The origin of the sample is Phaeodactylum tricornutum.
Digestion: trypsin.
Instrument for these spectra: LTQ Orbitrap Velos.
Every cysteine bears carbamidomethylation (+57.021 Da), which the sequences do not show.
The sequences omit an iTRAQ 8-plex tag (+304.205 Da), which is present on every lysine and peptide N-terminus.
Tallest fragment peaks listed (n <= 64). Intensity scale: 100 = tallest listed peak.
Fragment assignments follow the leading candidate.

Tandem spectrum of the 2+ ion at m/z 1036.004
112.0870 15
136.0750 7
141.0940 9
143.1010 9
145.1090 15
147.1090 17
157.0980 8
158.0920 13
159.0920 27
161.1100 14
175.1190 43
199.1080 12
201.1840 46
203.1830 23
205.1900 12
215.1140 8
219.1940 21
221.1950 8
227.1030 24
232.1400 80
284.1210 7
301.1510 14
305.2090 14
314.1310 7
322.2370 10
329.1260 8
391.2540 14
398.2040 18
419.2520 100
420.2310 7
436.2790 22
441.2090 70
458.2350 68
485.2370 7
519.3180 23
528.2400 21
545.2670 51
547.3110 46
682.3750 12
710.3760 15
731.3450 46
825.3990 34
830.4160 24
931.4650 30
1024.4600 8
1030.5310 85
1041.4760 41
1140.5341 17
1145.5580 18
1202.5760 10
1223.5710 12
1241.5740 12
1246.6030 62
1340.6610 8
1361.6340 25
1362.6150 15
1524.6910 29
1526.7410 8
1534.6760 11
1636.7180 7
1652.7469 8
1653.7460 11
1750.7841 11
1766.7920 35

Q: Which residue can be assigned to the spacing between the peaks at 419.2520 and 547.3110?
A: A gap of 128.0590 fits glutamine (Q), residue mass 128.0586.

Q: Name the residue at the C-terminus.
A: It is arginine (R).

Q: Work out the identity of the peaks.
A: y1 (175.12), y2 (232.14), y4 (458.24), y5 (545.27), y6 (731.35), y7 (830.42), y8 (931.47), y9 (1030.53), y10 (1145.56), y11 (1246.60), y12 (1361.63), y13 (1524.69), y14 (1652.75), b1 (419.25), b2 (547.31), b3 (710.38), b4 (825.40), b6 (1041.48), b7 (1140.53), b9 (1340.66), b10 (1526.74), y1-NH3 (158.09), y2-NH3 (215.11), y4-NH3 (441.21), y5-NH3 (528.24), b6-NH3 (1024.46), b8-H2O (1223.57), a2 (519.32), a3 (682.38), internal-PE-CO (199.11), internal-PE (227.10), internal-PEG (284.12), Imm-R-NH3 (112.09), Imm-Y (136.08), Imm-W (159.09), y14 isotope (1653.75)

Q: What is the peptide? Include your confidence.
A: NQYDTDVTVWSPEGR (prob. 0.99)

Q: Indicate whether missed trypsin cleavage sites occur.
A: Zero.